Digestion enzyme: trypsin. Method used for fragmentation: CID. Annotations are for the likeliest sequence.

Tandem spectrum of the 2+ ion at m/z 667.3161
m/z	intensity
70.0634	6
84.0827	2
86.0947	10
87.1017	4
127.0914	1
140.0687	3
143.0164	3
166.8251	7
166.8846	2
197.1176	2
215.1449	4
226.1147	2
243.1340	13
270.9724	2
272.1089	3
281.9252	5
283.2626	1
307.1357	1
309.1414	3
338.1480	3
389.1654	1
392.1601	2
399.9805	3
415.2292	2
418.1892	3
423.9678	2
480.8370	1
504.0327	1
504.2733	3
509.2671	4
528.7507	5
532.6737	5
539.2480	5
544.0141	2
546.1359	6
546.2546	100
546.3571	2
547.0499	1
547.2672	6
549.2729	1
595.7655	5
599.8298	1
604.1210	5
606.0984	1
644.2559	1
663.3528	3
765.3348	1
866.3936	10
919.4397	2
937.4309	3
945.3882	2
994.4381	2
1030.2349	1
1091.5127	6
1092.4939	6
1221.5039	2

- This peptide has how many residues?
  Residues: 12.

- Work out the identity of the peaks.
  549.2729 y4
765.3348 y6
866.3936 y7
937.4309 y8
994.4381 y9
1091.5127 y10
546.2546 y10²⁺
243.1340 b2
389.1654 internal-ATTD
70.0634 imm(P)
86.0947 imm(L/I)

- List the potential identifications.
  IEPGATTDEIC(+57.02)K
Certainty: 99%